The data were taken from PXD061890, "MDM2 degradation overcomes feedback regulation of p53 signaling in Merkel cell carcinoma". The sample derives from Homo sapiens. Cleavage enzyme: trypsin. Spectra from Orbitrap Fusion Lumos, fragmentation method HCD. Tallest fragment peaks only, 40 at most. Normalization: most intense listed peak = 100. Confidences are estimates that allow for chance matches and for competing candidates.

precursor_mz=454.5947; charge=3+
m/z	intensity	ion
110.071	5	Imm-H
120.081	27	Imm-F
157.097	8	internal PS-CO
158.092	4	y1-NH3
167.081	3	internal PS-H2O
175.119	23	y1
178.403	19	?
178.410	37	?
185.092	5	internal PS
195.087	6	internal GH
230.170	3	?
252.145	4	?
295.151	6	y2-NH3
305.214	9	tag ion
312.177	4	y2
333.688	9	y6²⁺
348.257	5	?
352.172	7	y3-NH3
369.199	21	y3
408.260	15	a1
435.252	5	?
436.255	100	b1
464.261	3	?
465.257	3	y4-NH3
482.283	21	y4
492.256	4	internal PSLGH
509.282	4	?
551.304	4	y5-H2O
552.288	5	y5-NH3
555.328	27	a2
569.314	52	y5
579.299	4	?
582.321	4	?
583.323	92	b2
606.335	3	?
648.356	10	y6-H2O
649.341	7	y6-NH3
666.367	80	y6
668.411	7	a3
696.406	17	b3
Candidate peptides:
#1 (tmtpro)-MFLPSLGHR: secure
Formula: C56[13C]7H101N15[15N]2O14S
Precursor mass error: +0.9 ppm
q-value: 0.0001
Protein's organism: Homo sapiens